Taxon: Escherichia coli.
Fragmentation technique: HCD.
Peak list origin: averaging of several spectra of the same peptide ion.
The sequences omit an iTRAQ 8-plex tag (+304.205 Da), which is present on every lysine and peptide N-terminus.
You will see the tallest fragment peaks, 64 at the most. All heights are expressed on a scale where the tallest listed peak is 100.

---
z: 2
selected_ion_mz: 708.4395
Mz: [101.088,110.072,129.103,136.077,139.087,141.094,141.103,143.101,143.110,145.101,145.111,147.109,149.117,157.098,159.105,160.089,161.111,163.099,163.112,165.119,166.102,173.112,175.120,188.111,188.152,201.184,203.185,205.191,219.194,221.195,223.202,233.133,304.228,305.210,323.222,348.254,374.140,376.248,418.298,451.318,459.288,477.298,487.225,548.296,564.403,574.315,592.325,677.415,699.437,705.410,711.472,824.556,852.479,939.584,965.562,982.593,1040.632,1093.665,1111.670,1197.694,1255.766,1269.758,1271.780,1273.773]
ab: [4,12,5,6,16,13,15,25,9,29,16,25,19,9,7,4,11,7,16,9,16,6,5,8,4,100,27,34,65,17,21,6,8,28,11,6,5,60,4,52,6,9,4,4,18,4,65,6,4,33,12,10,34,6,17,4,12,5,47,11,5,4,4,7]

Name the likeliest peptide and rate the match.
- ATDLFLK, 0.99

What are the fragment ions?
{"tag ion": 305.21, "a1": 348.25, "b1": 376.25, "y1": 451.32, "b2-H2O": 459.29, "b2": 477.30, "y2": 564.40, "b3-H2O": 574.32, "b3": 592.33, "a4": 677.42, "parent-H2O++": 699.44, "b4": 705.41, "y3": 711.47, "y4": 824.56, "b5": 852.48, "y5": 939.58, "b6": 965.56, "y6": 1040.63}